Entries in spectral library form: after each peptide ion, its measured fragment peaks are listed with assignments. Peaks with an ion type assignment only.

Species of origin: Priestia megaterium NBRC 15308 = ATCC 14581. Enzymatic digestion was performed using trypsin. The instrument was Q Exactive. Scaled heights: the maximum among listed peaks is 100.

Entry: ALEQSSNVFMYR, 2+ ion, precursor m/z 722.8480
101.071, 5 [imm. Q]
102.055, 6 [imm. E]
112.087, 2 [imm. R-NH3]
120.081, 7 [imm. F]
136.076, 9 [imm. Y]
157.133, 100 [a2]
158.093, 4 [y1-NH3]
175.119, 42 [y1]
185.128, 45 [b2]
198.087, 4 [QS-H2O internal]
202.082, 2 [SN internal]
214.118, 3 [NV internal]
215.138, 4 [LE-CO internal]
216.098, 2 [QS internal]
243.133, 6 [LE internal]
301.152, 2 [SNV internal]
321.155, 9 [y2-NH3]
338.182, 25 [y2]
452.194, 5 [y3-NH3]
469.223, 34 [y3]
557.258, 6 [y9-H2O++]
599.263, 5 [b6-NH3]
616.291, 55 [b6]
715.357, 18 [y5]
829.404, 12 [b8]
916.432, 26 [y7]
1003.461, 50 [y8]
1114.484, 5 [y9-NH3]
1131.515, 11 [y9]
1260.554, 4 [y10]
Confidence: near certain, 99%